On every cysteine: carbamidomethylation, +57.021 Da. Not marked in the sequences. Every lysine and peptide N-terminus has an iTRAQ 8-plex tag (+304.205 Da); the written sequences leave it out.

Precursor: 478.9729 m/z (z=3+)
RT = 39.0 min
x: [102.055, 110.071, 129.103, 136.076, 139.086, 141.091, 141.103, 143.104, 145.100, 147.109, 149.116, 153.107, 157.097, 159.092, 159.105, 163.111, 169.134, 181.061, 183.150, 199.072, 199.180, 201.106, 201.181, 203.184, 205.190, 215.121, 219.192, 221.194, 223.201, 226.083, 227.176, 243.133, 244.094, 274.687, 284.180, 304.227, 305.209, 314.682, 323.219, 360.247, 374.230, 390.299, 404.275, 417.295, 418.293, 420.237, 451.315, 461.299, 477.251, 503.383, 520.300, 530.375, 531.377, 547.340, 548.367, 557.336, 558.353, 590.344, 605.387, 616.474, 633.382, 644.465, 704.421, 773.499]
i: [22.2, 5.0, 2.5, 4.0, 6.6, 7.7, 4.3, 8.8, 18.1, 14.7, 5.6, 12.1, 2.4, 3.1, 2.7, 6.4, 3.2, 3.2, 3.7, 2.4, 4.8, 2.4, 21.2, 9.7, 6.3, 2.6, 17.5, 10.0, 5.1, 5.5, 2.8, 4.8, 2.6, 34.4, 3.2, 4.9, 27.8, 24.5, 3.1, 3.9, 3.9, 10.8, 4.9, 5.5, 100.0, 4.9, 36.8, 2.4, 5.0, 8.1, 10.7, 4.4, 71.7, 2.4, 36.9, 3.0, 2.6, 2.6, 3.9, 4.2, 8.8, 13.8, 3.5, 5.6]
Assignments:
E immonium: 102.055
int LL-CO: 199.180
int LL: 227.176
int LE: 243.133
y(2)++: 274.687
intact tag: 305.209
a(1): 390.299
b(1): 418.293
y(1): 451.315
a(2): 503.383
b(2): 531.377
y(2): 548.367
b(3): 644.465
b(4): 773.499
Matches:
* LLLENPK [65%]
* ILIENPK [35%]

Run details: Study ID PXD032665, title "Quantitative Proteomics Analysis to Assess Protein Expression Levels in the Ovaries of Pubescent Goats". The origin of the sample is Capra hircus. Experimental condition: strain: Anhui white goat; material: ovary; itraq mix: prepubertal and pubertal ovaries. Peptides were generated by digestion with trypsin. The data come from Q Exactive HF.